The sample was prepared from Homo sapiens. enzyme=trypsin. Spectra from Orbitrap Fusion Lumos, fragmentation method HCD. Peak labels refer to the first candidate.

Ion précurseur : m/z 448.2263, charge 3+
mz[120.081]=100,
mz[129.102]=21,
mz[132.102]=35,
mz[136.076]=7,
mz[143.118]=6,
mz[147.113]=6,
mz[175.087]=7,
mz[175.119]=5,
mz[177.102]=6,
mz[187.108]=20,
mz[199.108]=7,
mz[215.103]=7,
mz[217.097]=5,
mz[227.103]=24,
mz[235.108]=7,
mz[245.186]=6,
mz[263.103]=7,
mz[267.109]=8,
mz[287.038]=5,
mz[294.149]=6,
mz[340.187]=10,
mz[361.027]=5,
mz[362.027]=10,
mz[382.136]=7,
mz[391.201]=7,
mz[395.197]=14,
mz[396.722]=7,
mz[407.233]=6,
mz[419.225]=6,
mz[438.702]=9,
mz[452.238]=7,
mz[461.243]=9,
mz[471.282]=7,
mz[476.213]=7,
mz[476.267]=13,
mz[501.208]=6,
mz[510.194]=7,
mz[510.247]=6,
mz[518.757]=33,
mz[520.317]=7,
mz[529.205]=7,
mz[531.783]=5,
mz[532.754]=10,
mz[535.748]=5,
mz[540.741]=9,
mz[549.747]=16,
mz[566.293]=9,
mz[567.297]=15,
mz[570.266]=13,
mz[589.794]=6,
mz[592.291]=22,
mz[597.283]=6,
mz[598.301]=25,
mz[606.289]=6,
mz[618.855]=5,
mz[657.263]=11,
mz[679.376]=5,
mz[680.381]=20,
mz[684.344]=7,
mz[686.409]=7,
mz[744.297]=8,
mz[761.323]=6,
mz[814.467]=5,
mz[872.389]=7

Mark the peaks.
132.102: y1 +L | 245.186: y2 +I | 471.282: y4 +PE | 686.409: y6 +SK | 814.467: y7 +Q | 476.267: y8²⁺ +H | 598.301: y10²⁺ +DE | 263.103: b2 +FD | 529.205: b4 +EH | 657.263: b5 +Q | 744.297: b6 +S | 872.389: b7 +K | 549.747: b9²⁺ +PE | 606.289: b10²⁺ +I | 531.783: y9-H2O²⁺ | 589.794: y10-NH3²⁺ | 540.741: b9-H2O²⁺ | 597.283: b10-H2O²⁺ | 235.108: a2 | 501.208: a4 | 199.108: int PE-CO | 227.103: int PE | 267.109: int EH | 340.187: int PEI | 382.136: int DEH | 510.194: int DEHQ | 120.081: imm(F)

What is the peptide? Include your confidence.
FDEHQSKPEIL
ID confidence: secure, 99%

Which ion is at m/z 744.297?
What appears at m/z 744.297 is b6, namely the first 6 residues (FDEHQS), charge 1+.

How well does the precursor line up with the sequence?
Calculated m/z: 448.2261; error: +0.4 ppm.

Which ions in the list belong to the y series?
y1, y2, y4, y6, y7, y8 and y10.